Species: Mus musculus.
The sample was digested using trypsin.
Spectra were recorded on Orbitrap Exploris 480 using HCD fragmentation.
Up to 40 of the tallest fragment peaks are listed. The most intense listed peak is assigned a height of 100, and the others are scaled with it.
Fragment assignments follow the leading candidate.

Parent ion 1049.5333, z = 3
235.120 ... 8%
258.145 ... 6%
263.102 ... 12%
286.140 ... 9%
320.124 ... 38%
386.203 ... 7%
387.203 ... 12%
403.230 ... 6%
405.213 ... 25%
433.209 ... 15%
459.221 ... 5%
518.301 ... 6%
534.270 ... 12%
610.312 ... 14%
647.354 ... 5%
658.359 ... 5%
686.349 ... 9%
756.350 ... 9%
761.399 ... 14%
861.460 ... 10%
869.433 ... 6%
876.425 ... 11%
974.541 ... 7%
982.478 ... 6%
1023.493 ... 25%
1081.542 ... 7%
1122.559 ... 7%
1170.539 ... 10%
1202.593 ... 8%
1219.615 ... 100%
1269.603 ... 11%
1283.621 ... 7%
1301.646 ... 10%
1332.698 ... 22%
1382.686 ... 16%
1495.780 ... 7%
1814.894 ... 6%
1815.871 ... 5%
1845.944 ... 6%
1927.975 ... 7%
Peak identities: y3 +QQK (403.230) | y4 +M (534.270) | y5 +L (647.354) | y6 +N (761.399) | y7 +D (876.425) | y8 +F (1023.493) | y9 +V (1122.559) | y10 +P (1219.615) | y10++ (610.312) | y11 +L (1332.698) | y16 (1845.944) | b2 +FD (263.102) | b3 +G (320.124) | b4 +I (433.209) | b12 (1301.646) | b17 (1814.894) | b18 +L (1927.975) | y2-NH3 (258.145) | y3-NH3 (386.203) | y10-NH3 (1202.593) | b11-H2O (1170.539) | b12-H2O (1283.621) | a4 (405.213) | int. PH (235.120) | int. DGI (286.140) | int. PVFD (459.221) | int. PVFDNL (686.349)
Top candidate: FDGILGMGYPHISVNNVLPVFDNLMQQK
Chance of being right: 90%
Close rivals: none found
Modified residues: none
Elemental formula: C143H220N36O40S2
Monoisotopic mass: 3145.5729 Da
Share of listed intensity explained: 79%
Backbone bonds with an ion: 13 of 27
Residues the ladder does not order: F1-D2, L5-I12, S13-V17, Q26-K28